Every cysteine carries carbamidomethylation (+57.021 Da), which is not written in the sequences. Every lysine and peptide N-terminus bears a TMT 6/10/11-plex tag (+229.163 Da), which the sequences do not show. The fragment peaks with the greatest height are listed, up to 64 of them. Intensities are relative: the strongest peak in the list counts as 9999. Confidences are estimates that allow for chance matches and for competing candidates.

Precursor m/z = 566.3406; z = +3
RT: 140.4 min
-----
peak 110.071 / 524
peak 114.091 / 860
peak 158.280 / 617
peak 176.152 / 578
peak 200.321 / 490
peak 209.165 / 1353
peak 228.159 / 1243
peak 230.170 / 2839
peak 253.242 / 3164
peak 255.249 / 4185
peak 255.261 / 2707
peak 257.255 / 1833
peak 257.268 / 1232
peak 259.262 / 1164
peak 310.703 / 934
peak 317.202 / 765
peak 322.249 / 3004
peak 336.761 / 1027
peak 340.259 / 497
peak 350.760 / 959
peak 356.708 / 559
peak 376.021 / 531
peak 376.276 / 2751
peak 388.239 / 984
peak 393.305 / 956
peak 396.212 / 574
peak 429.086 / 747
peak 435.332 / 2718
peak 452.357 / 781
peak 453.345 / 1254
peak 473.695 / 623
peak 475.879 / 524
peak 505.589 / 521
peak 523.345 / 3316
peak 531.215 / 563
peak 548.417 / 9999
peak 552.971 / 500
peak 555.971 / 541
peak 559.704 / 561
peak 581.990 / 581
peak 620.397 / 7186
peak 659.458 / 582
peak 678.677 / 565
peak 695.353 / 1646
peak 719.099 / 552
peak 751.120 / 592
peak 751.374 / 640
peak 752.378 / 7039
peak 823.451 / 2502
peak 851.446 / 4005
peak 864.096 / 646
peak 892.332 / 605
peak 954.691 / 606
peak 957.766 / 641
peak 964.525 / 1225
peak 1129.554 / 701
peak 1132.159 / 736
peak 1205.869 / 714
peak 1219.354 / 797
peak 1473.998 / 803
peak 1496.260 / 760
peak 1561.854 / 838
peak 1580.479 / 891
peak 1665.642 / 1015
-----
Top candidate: SAGYSGVLIPFK, 99%
Modifications: only the fixed ones
Formula: C75[13C]8H131N15[15N]2O20
Theoretical neutral mass: 1695.9965 Da
Precursor error: +2.0 ppm
Matched intensity: 37%
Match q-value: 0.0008
Taxon: Cyprinodon variegatus
Residues the ladder does not order: G3-S5
Peaks accounted for: 620.397 [y3]; 752.378 [b6]; 851.446 [b7]; 523.345 [y2]; 230.170 [cleaved tag]; 376.276 [y1]; 823.451 [a7]; 695.353 [b5]; 964.525 [b8]; 388.239 [b2]; 310.703 [y3 2+]; 317.202 [b1]

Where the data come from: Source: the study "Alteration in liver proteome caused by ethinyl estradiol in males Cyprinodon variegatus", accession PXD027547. Source organism: Cyprinodon variegatus. The sample: run type: fraction series; material: liver; sex: male; TMT mix: 5 ethinyl estradiol 100 ng/L pools and 5 solvent control (DMSO) pools; time: 7 days exposure. The protease used was trypsin. The measurements were made on LTQ Orbitrap Elite.